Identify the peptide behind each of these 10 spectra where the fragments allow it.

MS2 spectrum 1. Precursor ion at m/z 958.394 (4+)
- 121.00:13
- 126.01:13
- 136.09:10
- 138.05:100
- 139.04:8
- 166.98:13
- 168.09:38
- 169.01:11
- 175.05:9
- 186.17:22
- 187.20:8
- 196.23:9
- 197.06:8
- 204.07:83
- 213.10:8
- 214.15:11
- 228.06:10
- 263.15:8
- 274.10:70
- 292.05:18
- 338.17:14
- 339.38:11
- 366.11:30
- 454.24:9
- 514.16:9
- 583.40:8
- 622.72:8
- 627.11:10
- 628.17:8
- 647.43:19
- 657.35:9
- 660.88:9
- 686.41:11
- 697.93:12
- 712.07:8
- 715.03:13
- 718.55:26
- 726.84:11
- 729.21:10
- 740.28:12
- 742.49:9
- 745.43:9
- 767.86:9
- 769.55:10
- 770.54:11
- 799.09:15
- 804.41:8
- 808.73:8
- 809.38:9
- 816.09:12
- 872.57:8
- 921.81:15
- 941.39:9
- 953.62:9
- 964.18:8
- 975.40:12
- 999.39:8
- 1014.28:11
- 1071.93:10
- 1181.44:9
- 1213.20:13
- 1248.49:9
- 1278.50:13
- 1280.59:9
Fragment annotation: none
Proposed peptide: no reliable match

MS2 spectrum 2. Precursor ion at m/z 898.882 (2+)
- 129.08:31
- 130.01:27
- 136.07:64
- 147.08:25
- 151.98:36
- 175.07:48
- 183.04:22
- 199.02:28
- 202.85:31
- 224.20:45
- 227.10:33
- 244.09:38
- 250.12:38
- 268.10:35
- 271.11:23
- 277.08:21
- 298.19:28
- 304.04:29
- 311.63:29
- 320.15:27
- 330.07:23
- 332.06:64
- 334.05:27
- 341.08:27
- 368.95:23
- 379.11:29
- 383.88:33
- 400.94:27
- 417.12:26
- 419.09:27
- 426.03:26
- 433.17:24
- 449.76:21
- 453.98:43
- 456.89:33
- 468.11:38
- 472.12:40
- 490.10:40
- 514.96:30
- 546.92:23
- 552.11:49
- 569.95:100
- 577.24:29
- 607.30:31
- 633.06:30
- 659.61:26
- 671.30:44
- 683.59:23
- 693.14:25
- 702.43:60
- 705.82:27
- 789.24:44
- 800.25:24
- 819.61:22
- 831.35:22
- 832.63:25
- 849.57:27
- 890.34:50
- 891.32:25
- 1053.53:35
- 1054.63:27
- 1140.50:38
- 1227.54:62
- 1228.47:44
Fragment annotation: immonium Y at 136.07, y1 or a2 at 175.07, b2 at 202.85, y2 at 304.04, y3 at 433.17, b4 at 456.89, b5-H3PO4 at 472.12, b5-H2O at 552.11, b5 at 569.95, y12++ at 671.30, y6 at 702.43, y7 at 789.24, y9 at 1053.53, y9 M+1 at 1054.63, y10 at 1140.50, y11 at 1227.54, y11 M+1 at 1228.47
Proposed peptide: DSSS[+79.9663]LSSYTSGVLEER (possible, 45%); or DSS[+79.9663]SLSSYTSGVLEER (unlikely, 35%); or DS[+79.9663]SSLSSYTSGVLEER (unlikely, 15%)
The doubt is over which residue is modified.
Protein's organism: Mus musculus

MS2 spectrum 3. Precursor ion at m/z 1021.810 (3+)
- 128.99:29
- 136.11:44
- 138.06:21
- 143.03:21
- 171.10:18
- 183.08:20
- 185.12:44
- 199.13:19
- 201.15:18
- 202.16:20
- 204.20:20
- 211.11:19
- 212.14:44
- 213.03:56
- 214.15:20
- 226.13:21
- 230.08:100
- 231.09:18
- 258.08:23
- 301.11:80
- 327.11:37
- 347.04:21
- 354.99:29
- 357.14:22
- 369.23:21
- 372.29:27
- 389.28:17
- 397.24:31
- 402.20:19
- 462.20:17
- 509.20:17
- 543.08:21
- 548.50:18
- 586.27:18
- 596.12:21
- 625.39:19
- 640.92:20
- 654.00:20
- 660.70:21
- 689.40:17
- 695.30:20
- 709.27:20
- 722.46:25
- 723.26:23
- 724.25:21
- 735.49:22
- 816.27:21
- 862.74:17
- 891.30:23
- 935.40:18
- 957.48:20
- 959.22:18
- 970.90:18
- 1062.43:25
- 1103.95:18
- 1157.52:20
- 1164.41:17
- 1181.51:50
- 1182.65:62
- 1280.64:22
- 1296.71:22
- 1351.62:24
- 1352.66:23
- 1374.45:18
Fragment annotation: none
Proposed peptide: no peptide assigned

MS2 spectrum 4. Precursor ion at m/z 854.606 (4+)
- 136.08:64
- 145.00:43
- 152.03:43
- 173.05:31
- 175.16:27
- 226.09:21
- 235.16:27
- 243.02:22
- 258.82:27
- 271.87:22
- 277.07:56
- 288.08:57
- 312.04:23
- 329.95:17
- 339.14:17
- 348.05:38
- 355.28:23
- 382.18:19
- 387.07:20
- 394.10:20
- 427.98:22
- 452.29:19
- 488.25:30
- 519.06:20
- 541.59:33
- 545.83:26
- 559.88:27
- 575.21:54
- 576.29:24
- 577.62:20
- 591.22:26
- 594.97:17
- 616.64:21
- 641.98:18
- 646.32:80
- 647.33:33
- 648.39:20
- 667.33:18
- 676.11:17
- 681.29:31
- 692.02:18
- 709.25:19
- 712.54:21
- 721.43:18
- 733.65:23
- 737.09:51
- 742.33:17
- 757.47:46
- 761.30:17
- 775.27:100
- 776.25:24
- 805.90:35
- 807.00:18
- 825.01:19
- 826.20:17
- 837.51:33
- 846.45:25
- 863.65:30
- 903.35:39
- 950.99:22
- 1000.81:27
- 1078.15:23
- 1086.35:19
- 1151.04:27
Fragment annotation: a2 at 145.00, b2 at 173.05, y1 at 175.16, y2 at 288.08, y9++ at 452.29, y4 at 488.25, y5 at 575.21, y5 M+1 at 576.29, y6 at 646.32, y6 M+1 at 647.33, b20+++ at 757.47, y7 at 775.27, y7 M+1 at 776.25, b22-H3PO4+++ at 805.90, y8 at 846.45, y9 at 903.35, b19++ at 1078.15, b20-H3PO4++ at 1086.35, b21-H3PO4++ at 1151.04
Proposed peptide: TAMST[+79.9663]PHVAEPAENEHDEQDENGAEASAELR (likely, 65%); or TAMS[+79.9663]TPHVAEPAENEHDEQDENGAEASAELR (unlikely, 30%)
The doubt is over which residue is modified.
Protein's organism: Mus musculus

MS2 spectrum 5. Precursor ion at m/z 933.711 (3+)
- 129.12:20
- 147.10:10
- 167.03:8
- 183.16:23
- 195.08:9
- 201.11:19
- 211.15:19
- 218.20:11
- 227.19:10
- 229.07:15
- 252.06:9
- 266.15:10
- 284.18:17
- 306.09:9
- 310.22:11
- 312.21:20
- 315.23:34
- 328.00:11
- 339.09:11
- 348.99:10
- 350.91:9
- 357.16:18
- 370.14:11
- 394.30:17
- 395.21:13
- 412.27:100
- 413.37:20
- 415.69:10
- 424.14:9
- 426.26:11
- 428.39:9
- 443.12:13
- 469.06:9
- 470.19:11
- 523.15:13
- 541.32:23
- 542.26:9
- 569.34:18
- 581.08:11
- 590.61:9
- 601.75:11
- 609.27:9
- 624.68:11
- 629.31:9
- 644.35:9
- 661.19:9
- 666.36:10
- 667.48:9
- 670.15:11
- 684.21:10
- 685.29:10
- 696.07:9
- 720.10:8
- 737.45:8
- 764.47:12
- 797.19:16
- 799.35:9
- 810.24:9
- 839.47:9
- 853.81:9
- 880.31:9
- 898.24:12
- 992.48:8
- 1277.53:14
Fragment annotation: y1-H2O at 129.12, y1 at 147.10, y2-NH3 at 201.11, b2-NH3 at 211.15, y2 at 218.20, y3 at 315.23, b3 at 357.16, y4 at 412.27, y4 M+1 at 413.37, y5 at 541.32, y5 M+1 at 542.26, b5 at 569.34, b6-H2O at 666.36, y7 at 799.35
Proposed peptide: KVEVIDLTIDS[+79.9663]S[+79.9663]S[+79.9663]DEEEEEPPAK (possible, 50%); or KVEVIDLT[+79.9663]IDS[+79.9663]SS[+79.9663]DEEEEEPPAK (unlikely, 20%); or KVEVIDLT[+79.9663]IDSS[+79.9663]S[+79.9663]DEEEEEPPAK (unlikely, 15%); or KVEVIDLT[+79.9663]IDS[+79.9663]S[+79.9663]SDEEEEEPPAK (unlikely, 15%)
The doubt is over which residue is modified.
Protein's organism: Mus musculus

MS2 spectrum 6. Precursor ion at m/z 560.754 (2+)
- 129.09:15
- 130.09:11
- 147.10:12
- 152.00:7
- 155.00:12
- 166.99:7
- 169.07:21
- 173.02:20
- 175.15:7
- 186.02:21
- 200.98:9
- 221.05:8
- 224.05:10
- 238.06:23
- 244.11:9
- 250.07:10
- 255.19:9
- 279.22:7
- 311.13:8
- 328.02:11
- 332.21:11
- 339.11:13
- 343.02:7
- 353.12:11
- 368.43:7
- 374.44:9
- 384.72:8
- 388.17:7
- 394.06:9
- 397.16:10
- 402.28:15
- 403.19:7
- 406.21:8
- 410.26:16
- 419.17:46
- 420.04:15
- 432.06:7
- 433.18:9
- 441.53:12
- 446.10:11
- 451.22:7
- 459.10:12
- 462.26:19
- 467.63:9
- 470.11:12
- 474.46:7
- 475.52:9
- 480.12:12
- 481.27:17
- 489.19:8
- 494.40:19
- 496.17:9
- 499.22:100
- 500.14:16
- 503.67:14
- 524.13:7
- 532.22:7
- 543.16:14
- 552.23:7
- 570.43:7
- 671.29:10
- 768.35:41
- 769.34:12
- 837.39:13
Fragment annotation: y1-H2O at 129.09, y1 at 147.10, b2-NH3 at 169.07, b2 at 186.02, y5++ at 250.07, b3 at 353.12, y8++ at 384.72, y4 at 402.28, y9-H3PO4++ at 419.17, b4-H2O at 432.06, y5-H2O at 481.27, y5 at 499.22, y5 M+1 at 500.14, b6-H3PO4 at 524.13, y10++ at 532.22, y7 at 671.29, y8 at 768.35, y8 M+1 at 769.34, y9-H3PO4 at 837.39
Proposed peptide: GQS[+79.9663]PTAPGPTK (confident, 99%)
Share of listed intensity explained: 45%; Protein's organism: Mus musculus

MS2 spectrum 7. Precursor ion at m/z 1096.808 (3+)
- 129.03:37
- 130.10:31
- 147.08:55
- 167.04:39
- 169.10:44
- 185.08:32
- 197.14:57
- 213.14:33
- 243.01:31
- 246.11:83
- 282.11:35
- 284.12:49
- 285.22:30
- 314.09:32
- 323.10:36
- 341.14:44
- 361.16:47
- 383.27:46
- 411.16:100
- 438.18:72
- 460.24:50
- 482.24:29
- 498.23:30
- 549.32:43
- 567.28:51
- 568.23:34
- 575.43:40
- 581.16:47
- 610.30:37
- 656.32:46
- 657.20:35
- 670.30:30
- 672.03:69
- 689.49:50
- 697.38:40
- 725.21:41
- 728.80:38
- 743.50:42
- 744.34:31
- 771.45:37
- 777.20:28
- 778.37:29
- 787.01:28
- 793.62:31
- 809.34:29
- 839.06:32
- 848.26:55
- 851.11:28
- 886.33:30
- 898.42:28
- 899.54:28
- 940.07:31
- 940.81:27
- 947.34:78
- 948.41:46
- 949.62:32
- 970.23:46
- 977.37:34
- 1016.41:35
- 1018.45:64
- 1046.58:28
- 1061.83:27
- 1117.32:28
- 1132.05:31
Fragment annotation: none
Proposed peptide: none found

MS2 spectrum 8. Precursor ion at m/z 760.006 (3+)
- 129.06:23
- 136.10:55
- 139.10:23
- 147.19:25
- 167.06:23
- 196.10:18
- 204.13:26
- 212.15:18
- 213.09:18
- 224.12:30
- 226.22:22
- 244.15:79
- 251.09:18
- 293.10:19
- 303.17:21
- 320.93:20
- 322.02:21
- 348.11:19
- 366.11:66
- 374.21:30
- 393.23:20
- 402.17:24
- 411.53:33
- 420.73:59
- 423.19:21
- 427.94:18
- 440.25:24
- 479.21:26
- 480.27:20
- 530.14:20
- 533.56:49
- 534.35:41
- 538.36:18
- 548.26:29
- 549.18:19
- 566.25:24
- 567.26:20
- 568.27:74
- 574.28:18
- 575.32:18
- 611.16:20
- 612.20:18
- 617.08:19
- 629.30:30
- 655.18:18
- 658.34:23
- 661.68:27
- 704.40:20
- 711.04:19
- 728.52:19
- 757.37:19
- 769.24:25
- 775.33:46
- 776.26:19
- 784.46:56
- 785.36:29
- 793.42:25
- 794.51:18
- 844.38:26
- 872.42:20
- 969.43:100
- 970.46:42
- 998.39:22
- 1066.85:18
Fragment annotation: y1-H2O at 129.06, y1 at 147.19, y2 at 244.15, b3-H2O at 348.11, b3 at 366.11, y4 at 402.17, b4 at 479.21, y10++ at 533.56, b5-H2O at 548.26, b5 at 566.25, y11-H3PO4++ at 568.27, b12++ at 655.18, y7 at 757.37, b8-H3PO4 at 793.42, y8 at 872.42, y9 at 969.43, y9 M+1 at 970.46, b20++ at 1066.85
Proposed peptide: LDHLSSS[+79.9663]APGS[+79.9663]PPDLLESAPK (possible, 60%); or LDHLSS[+79.9663]SAPGS[+79.9663]PPDLLESAPK (unlikely, 30%)
The doubt is over which residue is modified.
Protein's organism: Mus musculus

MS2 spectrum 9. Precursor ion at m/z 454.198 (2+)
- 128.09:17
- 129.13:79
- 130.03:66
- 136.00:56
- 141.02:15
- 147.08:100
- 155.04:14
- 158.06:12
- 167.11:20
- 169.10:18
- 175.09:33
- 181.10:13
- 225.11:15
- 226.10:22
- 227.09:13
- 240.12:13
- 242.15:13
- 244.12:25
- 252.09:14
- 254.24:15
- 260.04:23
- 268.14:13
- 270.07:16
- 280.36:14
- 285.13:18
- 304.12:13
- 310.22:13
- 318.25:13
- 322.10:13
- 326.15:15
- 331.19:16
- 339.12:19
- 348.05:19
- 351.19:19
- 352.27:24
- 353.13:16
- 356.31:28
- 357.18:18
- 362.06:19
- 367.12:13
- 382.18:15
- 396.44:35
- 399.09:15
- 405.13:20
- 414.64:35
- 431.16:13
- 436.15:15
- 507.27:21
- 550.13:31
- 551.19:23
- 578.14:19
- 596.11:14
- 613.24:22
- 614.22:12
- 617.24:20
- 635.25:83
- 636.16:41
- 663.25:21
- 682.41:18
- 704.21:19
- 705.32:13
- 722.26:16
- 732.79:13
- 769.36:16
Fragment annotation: y1-H2O at 129.13, y1 at 147.08, y2-H2O at 226.10, y2 at 244.12, b3-H2O at 285.13, y5-H3PO4 at 507.27, b7-H3PO4 at 663.25, y7-H3PO4 at 722.26
Proposed peptide: STNS[+79.9663]PPPK (likely, 65%); or ST[+79.9663]NSPPPK (unlikely, 15%); or S[+79.9663]TNSPPPK (unlikely, 15%)
The doubt is over which residue is modified.
Protein's organism: Mus musculus

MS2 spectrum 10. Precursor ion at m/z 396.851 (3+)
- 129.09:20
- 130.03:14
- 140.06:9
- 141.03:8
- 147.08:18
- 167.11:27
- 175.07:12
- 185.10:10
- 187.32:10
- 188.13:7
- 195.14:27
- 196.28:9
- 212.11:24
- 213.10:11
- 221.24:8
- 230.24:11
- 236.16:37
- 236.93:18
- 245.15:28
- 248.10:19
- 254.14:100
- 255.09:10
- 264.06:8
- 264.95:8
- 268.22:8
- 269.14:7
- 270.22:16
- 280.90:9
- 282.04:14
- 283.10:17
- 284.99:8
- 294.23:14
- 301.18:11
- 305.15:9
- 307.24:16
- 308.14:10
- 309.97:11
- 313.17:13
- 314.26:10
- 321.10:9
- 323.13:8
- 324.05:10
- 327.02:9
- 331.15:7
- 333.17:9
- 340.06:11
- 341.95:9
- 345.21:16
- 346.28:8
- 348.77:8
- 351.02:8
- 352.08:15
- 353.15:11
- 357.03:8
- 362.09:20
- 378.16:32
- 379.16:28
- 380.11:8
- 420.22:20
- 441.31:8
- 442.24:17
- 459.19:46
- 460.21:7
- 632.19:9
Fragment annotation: a1 or y1-H2O at 129.09, y1 at 147.08, b2-H2O at 236.16, y2 at 248.10, b2 at 254.14, a3 at 323.13, b3-H2O at 333.17, y3 at 362.09, y4 at 459.19, y4 M+1 at 460.21
Proposed peptide: RPPS[+79.9663]PDPNTK (confident, 99%)
Share of listed intensity explained: 29%; Protein's organism: Mus musculus

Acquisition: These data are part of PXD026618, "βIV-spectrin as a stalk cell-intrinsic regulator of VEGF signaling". The sample material stems from Mus musculus. The study asks how the cytoskeletal protein betaIV-spectrin regulates sprouting angiogenesis and VEGF receptor 2 signaling. Proteomes and phosphoproteomes of control and betaIV-spectrin knockdown (shRNA) mouse embryonic endothelial cells were compared by label-free LC-MS/MS. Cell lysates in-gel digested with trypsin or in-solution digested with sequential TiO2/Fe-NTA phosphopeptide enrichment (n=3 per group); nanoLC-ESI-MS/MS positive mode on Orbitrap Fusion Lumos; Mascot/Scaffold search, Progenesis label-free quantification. The instrument was Orbitrap Fusion Lumos. Fragment masses are of low resolution, good to about 0.5 m/z.